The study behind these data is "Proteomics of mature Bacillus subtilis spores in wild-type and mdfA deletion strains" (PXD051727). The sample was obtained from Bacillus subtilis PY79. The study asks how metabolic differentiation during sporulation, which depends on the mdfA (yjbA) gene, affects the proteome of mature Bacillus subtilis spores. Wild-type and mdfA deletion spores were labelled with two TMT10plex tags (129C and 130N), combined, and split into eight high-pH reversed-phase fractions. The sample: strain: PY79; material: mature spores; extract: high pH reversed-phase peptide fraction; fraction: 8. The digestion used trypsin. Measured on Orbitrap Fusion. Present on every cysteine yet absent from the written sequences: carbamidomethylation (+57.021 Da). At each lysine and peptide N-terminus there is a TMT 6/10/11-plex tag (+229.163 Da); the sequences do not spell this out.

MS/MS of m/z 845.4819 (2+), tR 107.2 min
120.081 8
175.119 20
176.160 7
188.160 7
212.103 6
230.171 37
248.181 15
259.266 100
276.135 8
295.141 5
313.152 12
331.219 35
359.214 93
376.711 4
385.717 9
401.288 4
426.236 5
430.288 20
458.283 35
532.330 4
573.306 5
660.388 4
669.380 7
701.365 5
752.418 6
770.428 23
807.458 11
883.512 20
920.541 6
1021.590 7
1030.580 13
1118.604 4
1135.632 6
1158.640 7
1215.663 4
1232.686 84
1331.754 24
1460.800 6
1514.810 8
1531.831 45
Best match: EVPNTLFQMLLR, probability 99%
Mods: only the fixed ones; Chemical formula: C74[13C]4H129N18[15N]O20S; Monoisotopic mass: 1688.9487 Da; Bonds covered: 10 of 11; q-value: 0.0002; Order not shown by the fragments: none
Peak labels: 120.081 Imm-F; 175.119 y1; 212.103 internal PN; 230.171 tag ion; 276.135 internal FQ; 295.141 internal PNT-H2O; 313.152 internal PNT; 331.219 a1; 359.214 b1; 401.288 y3; 426.236 internal PNTL; 430.288 a2; 458.283 b2; 532.330 y4; 573.306 internal PNTLF; 660.388 y5; 669.380 b4; 701.365 internal PNTLFQ; 752.418 b5-H2O; 770.428 b5; 807.458 y6; 883.512 b6; 920.541 y7; 1021.590 y8; 1030.580 b7; 1118.604 y9-NH3; 1135.632 y9; 1158.640 b8; 1215.663 y10-NH3; 1232.686 y10; 1331.754 y11